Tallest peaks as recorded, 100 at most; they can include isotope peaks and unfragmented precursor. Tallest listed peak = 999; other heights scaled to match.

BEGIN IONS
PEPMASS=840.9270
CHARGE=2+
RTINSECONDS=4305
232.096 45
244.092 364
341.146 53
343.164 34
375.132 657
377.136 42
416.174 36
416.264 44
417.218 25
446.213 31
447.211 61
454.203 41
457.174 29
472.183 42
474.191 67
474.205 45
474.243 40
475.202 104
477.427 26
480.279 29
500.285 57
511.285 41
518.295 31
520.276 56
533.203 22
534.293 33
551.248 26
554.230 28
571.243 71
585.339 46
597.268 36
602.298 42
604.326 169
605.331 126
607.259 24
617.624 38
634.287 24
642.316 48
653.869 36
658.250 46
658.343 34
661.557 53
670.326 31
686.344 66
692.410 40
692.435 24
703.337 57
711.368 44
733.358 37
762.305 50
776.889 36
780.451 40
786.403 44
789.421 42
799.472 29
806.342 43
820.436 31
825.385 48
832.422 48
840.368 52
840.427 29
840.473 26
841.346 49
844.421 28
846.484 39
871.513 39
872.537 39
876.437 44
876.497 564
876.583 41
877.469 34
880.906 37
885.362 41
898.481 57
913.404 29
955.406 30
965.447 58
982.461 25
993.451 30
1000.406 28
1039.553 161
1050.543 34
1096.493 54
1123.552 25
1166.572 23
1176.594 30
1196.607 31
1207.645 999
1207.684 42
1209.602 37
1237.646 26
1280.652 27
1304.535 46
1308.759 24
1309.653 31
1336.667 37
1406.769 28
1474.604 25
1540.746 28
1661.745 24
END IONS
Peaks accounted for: 416.26 = y3 +QLR; 692.41 = y5 +YI; 876.50 = y7 +PS; 1039.55 = y8 +Y; 520.28 = y8^2; 1207.65 = y10 +PA; 604.33 = y10^2; 653.87 = y11^2 +V; 244.09 = b2 +DQ; 375.13 = b3 +M; 474.21 = b4 +V; 571.24 = b5 +P; 511.29 = y8-H2O^2; 457.17 = b4-NH3; 554.23 = b5-NH3; 885.36 = b8-NH3; 832.42 = precursor-NH3^2; 518.30 = int(YIQL)
Proposed peptide: DQMVPAYPSYIQLR (prob. 0.99)
Calculated mass: 1679.8341 Da; Error: +3.2 ppm; Matched intensity: 51%; Bond coverage: 8 of 13; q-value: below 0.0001; Source protein: Uncharacterized conserved protein, DUF58 family, contains vWF domain (SAMN05444388_10635, A0A1M7C4R7); Order taken from the database: D1-Q2, P8-S9, Y10-I11, Q12-R14

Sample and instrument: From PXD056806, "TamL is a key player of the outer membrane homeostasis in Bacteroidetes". Taxonomy: Flavobacterium johnsoniae. Experimental condition: medium: CYE medium. The enzyme used for digestion was trypsin. The data come from timsTOF Pro.